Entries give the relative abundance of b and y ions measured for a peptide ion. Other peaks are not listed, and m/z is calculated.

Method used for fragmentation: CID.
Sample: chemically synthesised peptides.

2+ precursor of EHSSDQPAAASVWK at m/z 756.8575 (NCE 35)
'267.109' '16' [b2],
'333.192' '20' [y2],
'354.141' '8' [b3],
'432.261' '8' [y3],
'519.293' '24' [y4],
'556.200' '24' [b5],
'590.330' '28' [y5],
'661.367' '20' [y6],
'683.805' '4' [b13(2+)],
'684.258' '32' [b6],
'692.336' '44' [y13(2+)],
'732.404' '12' [y7],
'829.457' '100' [y8],
'852.348' '4' [b8],
'923.385' '12' [b9],
'957.515' '36' [y9],
'994.422' '16' [b10],
'1072.542' '8' [y10],
'1081.454' '4' [b11],
'1159.574' '28' [y11],
'1180.523' '12' [b12],
'1246.606' '56' [y12],
'1366.602' '12' [b13]

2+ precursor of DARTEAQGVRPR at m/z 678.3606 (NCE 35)
'272.172' '3' [y2],
'542.778' '20' [b10(2+)],
'573.263' '6' [b5],
'585.329' '3' [y10(2+)],
'591.305' '17' [b11(2+)],
'620.847' '100' [y11(2+)],
'783.458' '7' [y7],
'1013.549' '1' [y9],
'1084.549' '3' [b10]

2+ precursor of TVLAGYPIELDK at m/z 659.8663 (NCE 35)
'201.123' '12' [b2],
'262.140' '4' [y2],
'314.207' '20' [b3],
'357.705' '5' [y6(2+)],
'375.224' '4' [y3],
'385.245' '19' [b4],
'442.266' '7' [b5],
'504.266' '5' [y4],
'559.808' '99' [y10(2+)],
'605.329' '23' [b6],
'609.342' '1' [y11(2+)],
'714.403' '68' [y6],
'815.466' '3' [b8],
'877.467' '32' [y7],
'934.488' '100' [y8],
'944.509' '3' [b9],
'1005.525' '53' [y9],
'1057.593' '5' [b10],
'1118.609' '60' [y10],
'1172.620' '3' [b11]

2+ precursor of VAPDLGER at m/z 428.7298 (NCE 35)
'343.677' '100' [y6(2+)],
'361.183' '3' [y3],
'379.196' '5' [y7(2+)],
'474.267' '3' [y4],
'496.277' '2' [b5],
'589.294' '2' [y5],
'686.347' '44' [y6]

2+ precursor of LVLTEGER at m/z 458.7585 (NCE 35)
'213.160' '34' [b2],
'326.244' '9' [b3],
'352.682' '10' [y6(2+)],
'361.183' '8' [y3],
'427.292' '5' [b4],
'490.226' '7' [y4],
'556.334' '3' [b5],
'591.273' '25' [y5],
'704.357' '100' [y6],
'803.426' '2' [y7]

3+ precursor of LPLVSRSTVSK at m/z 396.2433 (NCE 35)
'211.144' '8' [b2],
'324.228' '2' [b3],
'377.235' '6' [b7(2+)],
'382.717' '5' [y7(2+)],
'423.297' '6' [b4],
'432.251' '10' [y8(2+)],
'488.793' '60' [y9(2+)],
'537.319' '100' [y10(2+)]

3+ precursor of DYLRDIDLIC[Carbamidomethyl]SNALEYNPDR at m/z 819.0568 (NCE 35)
'290.146' '1' [y2],
'387.199' '32' [y3],
'388.701' '5' [b6(2+)],
'453.719' '1' [y7(2+)],
'489.238' '4' [y8(2+)],
'501.242' '44' [y4],
'502.756' '13' [b8(2+)],
'546.259' '4' [y9(2+)],
'548.283' '3' [b4],
'559.298' '8' [b9(2+)],
'589.775' '3' [y10(2+)],
'639.313' '5' [b10(2+)],
'663.310' '3' [b5],
'664.305' '60' [y5],
'669.791' '13' [y11(2+)],
'682.829' '7' [b11(2+)],
'726.333' '14' [y12(2+)],
'739.851' '5' [b12(2+)],
'775.369' '100' [b13(2+)],
'776.394' '22' [b6],
'782.875' '8' [y13(2+)],
'793.348' '49' [y6],
'831.911' '11' [b14(2+)],
'840.388' '9' [y14(2+)],
'891.421' '7' [b7],
'896.433' '44' [b15(2+)],
'906.432' '43' [y7],
'954.444' '3' [y16(2+)],
'977.469' '27' [y8],
'1004.505' '18' [b8],
'1032.494' '5' [y17(2+)],
'1034.986' '55' [b17(2+)],
'1083.512' '3' [b18(2+)],
'1089.036' '2' [y18(2+)],
'1091.512' '5' [y9],
'1117.589' '25' [b9],
'1141.026' '3' [b19(2+)],
'1170.568' '2' [y19(2+)],
'1178.544' '5' [y10],
'1277.620' '6' [b10],
'1338.574' '9' [y11],
'1364.651' '1' [b11],
'1478.694' '1' [b12],
'1549.732' '1' [b13],
'1662.816' '1' [b14]

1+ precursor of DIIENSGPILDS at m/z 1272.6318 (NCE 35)
'544.298' '20' [y5],
'585.288' '2' [b5],
'601.319' '22' [y6],
'672.320' '6' [b6],
'688.351' '20' [y7],
'729.341' '6' [b7],
'802.394' '15' [y8],
'826.394' '9' [b8],
'931.437' '22' [y9],
'939.478' '41' [b9],
'1044.521' '21' [y10],
'1052.562' '87' [b10],
'1157.605' '4' [y11],
'1167.589' '100' [b11]

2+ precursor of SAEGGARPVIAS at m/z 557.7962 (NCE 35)
'177.087' '4' [y2],
'288.119' '2' [b3],
'290.171' '2' [y3],
'345.140' '1' [b4],
'469.756' '20' [b10(2+)],
'473.199' '2' [b6],
'478.762' '13' [y10(2+)],
'486.292' '12' [y5],
'505.275' '100' [b11(2+)],
'514.280' '3' [y11(2+)],
'629.300' '12' [b7],
'642.393' '4' [y6],
'713.430' '3' [y7],
'770.452' '2' [y8],
'825.421' '9' [b9],
'827.473' '6' [y9],
'938.505' '23' [b10],
'956.516' '2' [y10],
'1009.543' '1' [b11]

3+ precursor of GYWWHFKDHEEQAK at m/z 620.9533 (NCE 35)
'221.092' '2' [b2],
'346.208' '5' [y3],
'371.180' '17' [y6(2+)],
'407.171' '10' [b3],
'428.693' '7' [y7(2+)],
'475.251' '14' [y4],
'492.741' '12' [y8(2+)],
'503.240' '4' [b7(2+)],
'560.754' '8' [b8(2+)],
'566.275' '33' [y9(2+)],
'593.251' '12' [b4],
'604.294' '24' [y5],
'629.283' '4' [b9(2+)],
'634.805' '34' [y10(2+)],
'693.804' '6' [b10(2+)],
'727.844' '100' [y11(2+)],
'730.310' '8' [b5],
'741.353' '12' [y6],
'758.326' '8' [b11(2+)],
'820.884' '95' [y12(2+)],
'822.355' '19' [b12(2+)],
'856.380' '11' [y7],
'857.873' '20' [b13(2+)],
'877.378' '6' [b6],
'984.474' '6' [y8],
'1005.473' '2' [b7],
'1120.500' '5' [b8],
'1131.543' '4' [y9]

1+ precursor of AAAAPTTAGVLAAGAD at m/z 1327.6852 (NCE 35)
'483.256' '3' [b6],
'584.304' '3' [b7],
'655.341' '7' [b8],
'673.352' '4' [y8],
'712.362' '5' [b9],
'744.389' '5' [y9],
'811.431' '29' [b10],
'845.436' '4' [y10],
'924.515' '71' [b11],
'995.552' '86' [b12],
'1043.537' '65' [y12],
'1066.589' '93' [b13],
'1114.574' '21' [y13],
'1123.611' '66' [b14],
'1185.611' '8' [y14],
'1194.648' '100' [b15]